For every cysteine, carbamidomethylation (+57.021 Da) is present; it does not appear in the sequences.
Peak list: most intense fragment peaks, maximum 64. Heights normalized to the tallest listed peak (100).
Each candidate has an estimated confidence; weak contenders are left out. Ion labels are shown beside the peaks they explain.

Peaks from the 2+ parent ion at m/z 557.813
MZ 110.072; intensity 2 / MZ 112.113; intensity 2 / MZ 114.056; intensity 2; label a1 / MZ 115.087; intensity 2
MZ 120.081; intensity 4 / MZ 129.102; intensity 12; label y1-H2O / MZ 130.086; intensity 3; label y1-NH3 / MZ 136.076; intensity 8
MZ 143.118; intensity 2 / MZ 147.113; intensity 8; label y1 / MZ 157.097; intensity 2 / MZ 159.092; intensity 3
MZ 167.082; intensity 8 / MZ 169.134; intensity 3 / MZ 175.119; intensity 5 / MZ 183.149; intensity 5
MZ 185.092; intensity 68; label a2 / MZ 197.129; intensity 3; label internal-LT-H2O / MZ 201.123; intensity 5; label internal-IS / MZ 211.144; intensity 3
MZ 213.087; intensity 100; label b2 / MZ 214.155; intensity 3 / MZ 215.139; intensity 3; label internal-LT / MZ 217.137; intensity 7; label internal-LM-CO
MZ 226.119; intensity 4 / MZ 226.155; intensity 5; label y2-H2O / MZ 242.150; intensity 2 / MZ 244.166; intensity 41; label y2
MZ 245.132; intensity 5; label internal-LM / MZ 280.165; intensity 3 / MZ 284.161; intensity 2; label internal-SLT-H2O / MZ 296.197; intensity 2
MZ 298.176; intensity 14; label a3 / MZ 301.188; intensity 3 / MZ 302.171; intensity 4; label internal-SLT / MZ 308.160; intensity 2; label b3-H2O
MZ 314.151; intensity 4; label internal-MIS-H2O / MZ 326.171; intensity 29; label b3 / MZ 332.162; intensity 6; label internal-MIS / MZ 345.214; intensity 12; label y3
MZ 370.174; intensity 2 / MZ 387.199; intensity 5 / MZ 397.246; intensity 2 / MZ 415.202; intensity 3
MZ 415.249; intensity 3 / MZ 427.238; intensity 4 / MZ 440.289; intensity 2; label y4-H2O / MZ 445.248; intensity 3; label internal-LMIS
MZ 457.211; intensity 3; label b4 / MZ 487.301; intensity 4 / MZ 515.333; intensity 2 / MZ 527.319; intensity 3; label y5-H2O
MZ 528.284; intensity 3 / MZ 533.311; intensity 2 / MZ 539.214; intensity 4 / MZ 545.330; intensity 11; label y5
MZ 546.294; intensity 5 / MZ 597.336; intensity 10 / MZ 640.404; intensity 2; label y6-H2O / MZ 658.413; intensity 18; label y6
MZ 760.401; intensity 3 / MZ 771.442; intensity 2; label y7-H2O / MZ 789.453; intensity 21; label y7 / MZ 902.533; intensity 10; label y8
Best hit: (+26.02)-DALMISLTPK
Estimated probability: 0.85
PTMs: an acetaldehyde adduct on the N-terminus; Intensity explained: 78%; Backbone bonds with an ion: 7 of 9; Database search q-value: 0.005; Precursor neutral mass: 1113.611 Da; Stretches of unproven order: D1-A2, S6-L7

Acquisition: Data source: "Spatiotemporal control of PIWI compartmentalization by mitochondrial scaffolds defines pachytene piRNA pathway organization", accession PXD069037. Species of origin: Mus musculus. The proteins had been digested by trypsin. What were the spectra measured on? Q Exactive. Note that fragments of known charge are reported as if singly charged.